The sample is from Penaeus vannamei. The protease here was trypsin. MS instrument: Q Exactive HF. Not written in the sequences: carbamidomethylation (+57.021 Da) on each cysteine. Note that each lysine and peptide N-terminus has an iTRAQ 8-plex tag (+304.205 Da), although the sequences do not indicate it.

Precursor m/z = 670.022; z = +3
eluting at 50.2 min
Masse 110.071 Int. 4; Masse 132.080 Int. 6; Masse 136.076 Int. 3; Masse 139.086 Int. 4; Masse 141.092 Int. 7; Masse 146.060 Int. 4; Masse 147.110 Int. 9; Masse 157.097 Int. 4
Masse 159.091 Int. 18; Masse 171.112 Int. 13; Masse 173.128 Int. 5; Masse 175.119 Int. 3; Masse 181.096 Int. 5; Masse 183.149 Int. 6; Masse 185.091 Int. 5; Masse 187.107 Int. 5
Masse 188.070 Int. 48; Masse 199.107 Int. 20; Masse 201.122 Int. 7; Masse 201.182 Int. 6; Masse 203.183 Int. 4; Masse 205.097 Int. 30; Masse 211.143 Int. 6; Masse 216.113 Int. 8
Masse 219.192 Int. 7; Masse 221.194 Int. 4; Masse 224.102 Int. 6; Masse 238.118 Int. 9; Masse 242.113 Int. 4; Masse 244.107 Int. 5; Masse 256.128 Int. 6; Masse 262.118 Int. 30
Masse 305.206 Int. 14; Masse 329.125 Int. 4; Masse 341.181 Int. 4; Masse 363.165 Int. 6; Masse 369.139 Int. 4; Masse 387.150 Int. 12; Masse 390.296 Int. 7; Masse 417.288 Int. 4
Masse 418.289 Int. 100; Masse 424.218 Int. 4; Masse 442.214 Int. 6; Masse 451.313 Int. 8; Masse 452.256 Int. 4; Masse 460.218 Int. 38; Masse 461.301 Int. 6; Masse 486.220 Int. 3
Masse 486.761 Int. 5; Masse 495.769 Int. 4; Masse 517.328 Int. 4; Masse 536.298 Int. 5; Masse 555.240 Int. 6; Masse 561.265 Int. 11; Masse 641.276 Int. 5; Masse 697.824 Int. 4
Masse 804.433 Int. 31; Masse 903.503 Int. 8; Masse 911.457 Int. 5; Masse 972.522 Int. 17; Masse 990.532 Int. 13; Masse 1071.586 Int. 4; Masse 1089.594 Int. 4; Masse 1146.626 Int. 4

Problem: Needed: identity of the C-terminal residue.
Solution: Tryptophan, i.e. W.

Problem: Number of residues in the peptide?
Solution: 17 residues.

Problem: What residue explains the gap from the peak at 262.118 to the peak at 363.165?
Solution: It works out to 101.047, which fits threonine (T) (residue mass 101.048).

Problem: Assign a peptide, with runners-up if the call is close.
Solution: LPSSDVSVGTTVTPTGW
P(correct): 99%
Lower-ranked matches: none

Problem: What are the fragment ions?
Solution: 205.097: y1 | 262.118: y2 | 363.165: y3 | 460.218: y4 | 561.265: y5 | 418.289: b1 | 804.433: b5 | 903.503: b6 | 990.532: b7 | 1089.594: b8 | 1146.626: b9 | 244.107: y2-H2O | 972.522: b7-H2O | 1071.586: b8-H2O | 390.296: a1 | 157.097: int. VG | 171.112: int. TP-CO | 173.128: int. TV-CO | 181.096: int. TP-H2O | 185.091: int. PS | 187.107: int. VS | 199.107: int. TP | 201.122: int. TV | 238.118: int. PTG-H2O | 256.128: int. PTG | 387.150: int. PSSD | 486.220: int. PSSDV | 159.091: W immonium